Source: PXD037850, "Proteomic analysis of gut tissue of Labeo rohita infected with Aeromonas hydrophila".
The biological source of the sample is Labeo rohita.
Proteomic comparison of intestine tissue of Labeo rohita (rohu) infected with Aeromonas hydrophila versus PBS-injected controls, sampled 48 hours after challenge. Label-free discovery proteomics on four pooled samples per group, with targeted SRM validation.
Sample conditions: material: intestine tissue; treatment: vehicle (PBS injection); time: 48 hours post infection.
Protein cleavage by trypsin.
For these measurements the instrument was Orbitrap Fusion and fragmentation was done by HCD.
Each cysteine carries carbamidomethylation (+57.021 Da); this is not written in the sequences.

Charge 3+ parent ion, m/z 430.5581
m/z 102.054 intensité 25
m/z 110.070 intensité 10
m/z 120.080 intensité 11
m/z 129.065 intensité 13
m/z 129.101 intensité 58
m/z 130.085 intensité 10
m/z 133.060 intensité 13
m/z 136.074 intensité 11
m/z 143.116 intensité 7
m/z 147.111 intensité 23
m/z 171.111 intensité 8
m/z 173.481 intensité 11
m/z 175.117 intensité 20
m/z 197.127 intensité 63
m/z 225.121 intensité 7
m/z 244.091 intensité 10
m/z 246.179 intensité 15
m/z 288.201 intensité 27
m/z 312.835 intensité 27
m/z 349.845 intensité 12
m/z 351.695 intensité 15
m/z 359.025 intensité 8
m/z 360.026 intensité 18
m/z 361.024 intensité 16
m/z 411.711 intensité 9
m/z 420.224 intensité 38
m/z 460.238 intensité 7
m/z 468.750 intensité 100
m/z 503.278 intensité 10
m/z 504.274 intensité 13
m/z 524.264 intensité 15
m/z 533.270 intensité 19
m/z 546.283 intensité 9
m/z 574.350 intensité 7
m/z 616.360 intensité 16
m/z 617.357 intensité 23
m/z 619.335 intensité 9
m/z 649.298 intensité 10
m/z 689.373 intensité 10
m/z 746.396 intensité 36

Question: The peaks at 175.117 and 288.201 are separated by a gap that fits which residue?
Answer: Subtraction gives 113.084, which matches the residue mass of leucine or isoleucine (L/I) (113.084).

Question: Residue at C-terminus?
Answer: That is arginine (R).

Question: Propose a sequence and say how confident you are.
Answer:
#1 (pyro)-QIEPHREELR, probability 99%

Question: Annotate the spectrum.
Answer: 102.054 = imm. E | 110.070 = imm. H | 175.117 = y1 | 197.127 = a2 | 225.121 = b2 | 288.201 = y2 | 312.835 = y7+++ | 351.695 = y5++ | 411.711 = y6-NH3++ | 420.224 = y6++ | 460.238 = y7-NH3++ | 468.750 = y7++ | 524.264 = y8-H2O++ | 533.270 = y8++ | 546.283 = y4 | 649.298 = PHREE internal